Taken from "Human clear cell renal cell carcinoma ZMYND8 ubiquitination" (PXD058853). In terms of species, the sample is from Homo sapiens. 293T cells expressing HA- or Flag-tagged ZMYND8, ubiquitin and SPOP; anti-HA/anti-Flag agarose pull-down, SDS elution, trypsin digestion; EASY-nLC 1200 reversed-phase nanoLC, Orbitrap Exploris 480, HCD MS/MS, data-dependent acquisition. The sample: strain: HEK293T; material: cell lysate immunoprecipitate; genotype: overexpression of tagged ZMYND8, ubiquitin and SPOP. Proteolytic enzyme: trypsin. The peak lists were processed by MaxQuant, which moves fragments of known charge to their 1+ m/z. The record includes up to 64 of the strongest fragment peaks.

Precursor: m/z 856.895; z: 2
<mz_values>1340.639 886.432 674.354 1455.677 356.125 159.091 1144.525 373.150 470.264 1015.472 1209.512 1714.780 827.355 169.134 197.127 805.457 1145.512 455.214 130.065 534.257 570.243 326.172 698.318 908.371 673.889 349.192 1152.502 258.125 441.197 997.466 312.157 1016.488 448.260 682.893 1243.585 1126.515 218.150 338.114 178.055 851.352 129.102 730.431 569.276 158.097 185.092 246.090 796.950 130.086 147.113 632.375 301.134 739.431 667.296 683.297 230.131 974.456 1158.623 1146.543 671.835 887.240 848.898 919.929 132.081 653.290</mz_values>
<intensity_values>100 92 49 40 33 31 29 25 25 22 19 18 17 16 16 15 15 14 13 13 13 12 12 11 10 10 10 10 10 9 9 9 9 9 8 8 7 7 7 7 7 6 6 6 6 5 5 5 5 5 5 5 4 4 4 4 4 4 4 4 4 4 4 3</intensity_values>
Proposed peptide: WADPVEEPDPEVMAK
Match confidence: 0.99
PTMs: none | Calculated monoisotopic mass: 1711.7763 Da | Backbone bonds with an ion: 11 of 14 | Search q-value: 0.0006 | Protein: Heterogeneous nuclear ribonucleoprotein R (HNRNPR, O43390) | Protein positions: 325-339 | Measured neutral mass: 1711.775 Da | Order taken from the database: W1-A2, P8-D9, P10-E11
Peak annotations: y1-H2O = 129.102, y1-NH3 = 130.086, y1 = 147.113, imm. W = 159.091, internal-PV-CO = 169.134, internal-PV = 197.127, y2 = 218.150, a2 = 230.131, b2 = 258.125, internal-DPV = 312.157, internal-PVE = 326.172, y3 = 349.192, b3 = 373.150, internal-DPVE = 441.197, y4 = 448.260, internal-PVEE = 455.214, b5 = 569.276, internal-PVEEPD = 667.296, y6 = 674.354, b6 = 698.318, b7 = 827.355, y8 = 886.432, y9-H2O = 997.466, y9 = 1015.472, y10-H2O = 1126.515, y10 = 1144.525, y11 = 1243.585, y12 = 1340.639, y13 = 1455.677